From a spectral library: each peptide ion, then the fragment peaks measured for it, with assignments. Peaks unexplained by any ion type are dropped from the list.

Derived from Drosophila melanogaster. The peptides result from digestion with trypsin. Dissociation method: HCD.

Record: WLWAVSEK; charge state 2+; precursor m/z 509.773
129.103 / 468 = y1-H2O, 147.114 / 342 = y1, 159.092 / 724 = Imm-W, 272.177 / 999 = a2, 300.172 / 234 = b2, 363.189 / 361 = y3
462.259 / 250 = y4, 533.295 / 372 = y5, 719.377 / 870 = y6, 832.459 / 259 = y7
Confidence: 99%